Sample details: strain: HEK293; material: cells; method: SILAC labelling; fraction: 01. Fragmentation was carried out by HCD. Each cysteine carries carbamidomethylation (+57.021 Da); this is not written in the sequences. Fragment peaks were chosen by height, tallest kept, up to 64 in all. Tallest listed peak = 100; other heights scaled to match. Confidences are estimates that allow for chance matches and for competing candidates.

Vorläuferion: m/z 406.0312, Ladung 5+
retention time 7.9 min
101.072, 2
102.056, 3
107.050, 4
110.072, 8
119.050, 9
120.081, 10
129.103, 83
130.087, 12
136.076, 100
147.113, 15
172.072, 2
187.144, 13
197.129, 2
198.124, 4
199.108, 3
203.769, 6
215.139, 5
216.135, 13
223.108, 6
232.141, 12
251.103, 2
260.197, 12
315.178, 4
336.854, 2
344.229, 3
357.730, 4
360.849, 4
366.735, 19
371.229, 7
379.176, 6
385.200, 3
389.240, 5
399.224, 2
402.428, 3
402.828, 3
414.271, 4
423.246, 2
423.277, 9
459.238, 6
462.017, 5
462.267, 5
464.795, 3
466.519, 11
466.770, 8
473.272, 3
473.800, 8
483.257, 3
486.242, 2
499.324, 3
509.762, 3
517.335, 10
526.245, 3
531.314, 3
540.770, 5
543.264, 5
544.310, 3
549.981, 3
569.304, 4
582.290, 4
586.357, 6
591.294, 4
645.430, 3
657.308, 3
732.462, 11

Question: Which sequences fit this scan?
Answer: {"YSKKDKNTDTLSKKELK": "99%"}

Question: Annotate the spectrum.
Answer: 136.076 = imm. Y; 129.103 = y1-H2O; 366.735 = y6^2+; 147.113 = y1; 187.144 = internal-TL-CO; 216.135 = internal-SK; 260.197 = y2; 130.087 = y1-NH3; 732.462 = y6; 517.335 = y4; 423.277 = y7^2+; 473.800 = y8^2+; 371.229 = y3-H2O; 223.108 = a2; 540.770 = b9^2+; 389.240 = y3; 215.139 = internal-TL; 591.294 = b10^2+; 198.124 = internal-SK-H2O; 357.730 = y6-H2O^2+; 360.849 = b9^3+; 414.271 = y7-H2O^2+; 582.290 = b10-H2O^2+; 645.430 = y5; 499.324 = y4-H2O; 473.272 = internal-SKKE; 102.056 = imm. E; 531.314 = y9^2+; 464.795 = y8-H2O^2+; 344.229 = internal-SKK; 549.981 = y14^3+; 483.257 = b8^2+; 402.428 = precursor-H2O^5+; 197.129 = internal-TL-H2O; 251.103 = b2

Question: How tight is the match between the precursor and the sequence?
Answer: The error is +4.4 ppm, given a calculated m/z of 406.0294.